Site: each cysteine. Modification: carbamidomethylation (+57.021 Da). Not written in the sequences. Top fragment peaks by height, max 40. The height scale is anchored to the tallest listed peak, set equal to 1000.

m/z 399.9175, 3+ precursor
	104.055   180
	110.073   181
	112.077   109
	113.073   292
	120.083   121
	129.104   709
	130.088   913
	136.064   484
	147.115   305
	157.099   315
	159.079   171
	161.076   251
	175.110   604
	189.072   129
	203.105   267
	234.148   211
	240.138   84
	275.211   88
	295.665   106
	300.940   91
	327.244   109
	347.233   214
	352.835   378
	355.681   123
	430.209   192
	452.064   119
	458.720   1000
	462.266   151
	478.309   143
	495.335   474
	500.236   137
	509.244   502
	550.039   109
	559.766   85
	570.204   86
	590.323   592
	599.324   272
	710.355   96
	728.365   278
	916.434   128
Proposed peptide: KVVPAIGEEKK [0.99]
Share of listed intensity explained: 33%
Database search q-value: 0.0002
Organism: Carnobacterium maltaromaticum
Observed mass: 1196.731 Da
Order not shown by the fragments: K1-V3, P4-A5, G7-E9
Peak assignments:
	104.055   180 = ?
	110.073   181 = ?
	112.077   109 = ?
	113.073   292 = ?
	120.083   121 = ?
	129.104   709 = y1-H2O
	130.088   913 = y1-NH3
	136.064   484 = ?
	147.115   305 = y1
	157.099   315 = ?
	159.079   171 = ?
	161.076   251 = ?
	175.110   604 = ?
	189.072   129 = ?
	203.105   267 = ?
	234.148   211 = ?
	240.138   84 = ?
	275.211   88 = y2
	295.665   106 = y5++
	300.940   91 = ?
	327.244   109 = b3
	347.233   214 = ?
	352.835   378 = ?
	355.681   123 = ?
	430.209   192 = ?
	452.064   119 = ?
	458.720   1000 = ?
	462.266   151 = b9++
	478.309   143 = b5-NH3
	495.335   474 = b5
	500.236   137 = ?
	509.244   502 = ?
	550.039   109 = ?
	559.766   85 = ?
	570.204   86 = ?
	590.323   592 = y5
	599.324   272 = ?
	710.355   96 = ?
	728.365   278 = ?
	916.434   128 = ?

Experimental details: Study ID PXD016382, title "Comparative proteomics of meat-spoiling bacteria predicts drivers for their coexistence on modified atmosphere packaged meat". Experimental condition: material: bacterial cells; medium: meat simulation medium; time: exponential growth phase. The protein sample was treated with trypsin for digestion. Which instrument and fragmentation? Q Exactive HF-X and HCD.